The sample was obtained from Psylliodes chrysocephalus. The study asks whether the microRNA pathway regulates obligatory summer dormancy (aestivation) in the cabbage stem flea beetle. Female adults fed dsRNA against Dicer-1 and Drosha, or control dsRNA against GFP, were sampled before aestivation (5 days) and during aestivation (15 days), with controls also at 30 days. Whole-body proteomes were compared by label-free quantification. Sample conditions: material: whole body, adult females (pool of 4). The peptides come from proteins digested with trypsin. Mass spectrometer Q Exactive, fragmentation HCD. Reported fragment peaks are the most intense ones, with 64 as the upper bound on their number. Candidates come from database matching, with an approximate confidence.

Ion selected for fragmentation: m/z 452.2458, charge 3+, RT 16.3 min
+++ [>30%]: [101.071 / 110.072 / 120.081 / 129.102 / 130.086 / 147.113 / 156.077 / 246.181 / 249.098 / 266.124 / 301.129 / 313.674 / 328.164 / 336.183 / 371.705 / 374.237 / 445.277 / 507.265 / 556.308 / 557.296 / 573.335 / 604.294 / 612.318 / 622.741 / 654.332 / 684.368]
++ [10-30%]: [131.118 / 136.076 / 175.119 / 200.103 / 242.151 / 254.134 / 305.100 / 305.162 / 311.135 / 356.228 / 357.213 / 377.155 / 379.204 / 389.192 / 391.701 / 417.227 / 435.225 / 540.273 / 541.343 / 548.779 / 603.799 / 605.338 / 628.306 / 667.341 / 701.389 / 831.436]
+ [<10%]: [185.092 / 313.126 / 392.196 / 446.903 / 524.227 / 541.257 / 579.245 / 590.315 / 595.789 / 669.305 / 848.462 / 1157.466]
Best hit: LQHQFQQAQVK [almost certain]
Modified residues: none
Calculated mass: 1353.7153 Da
Precursor mass error: +0.2 ppm
Matched intensity: 59%
Protein match: Probable prefoldin subunit 6 (PSYICH_LOCUS15344, A0A9P0DAK9)
Position in protein: 111-121
Organism: Psylliodes chrysocephalus
Residues whose order the peaks leave open: L1-Q2
Assignments:
m/z 101.071: immonium Q
m/z 110.072: immonium H
m/z 120.081: immonium F
m/z 129.102: y1-H2O
m/z 130.086: y1-NH3
m/z 147.113: y1
m/z 200.103: int QA
m/z 242.151: b2
m/z 246.181: y2
m/z 254.134: b4++
m/z 266.124: int QH
m/z 328.164: int QQA
m/z 356.228: y3-H2O
m/z 357.213: y3-NH3
m/z 374.237: y3
m/z 379.204: b3
m/z 391.701: b6++
m/z 445.277: y4
m/z 507.265: b4
m/z 548.779: y9-NH3++
m/z 556.308: y5-NH3
m/z 557.296: y9++
m/z 573.335: y5
m/z 654.332: b5
m/z 684.368: y6-NH3
m/z 701.389: y6
m/z 831.436: y7-NH3
m/z 848.462: y7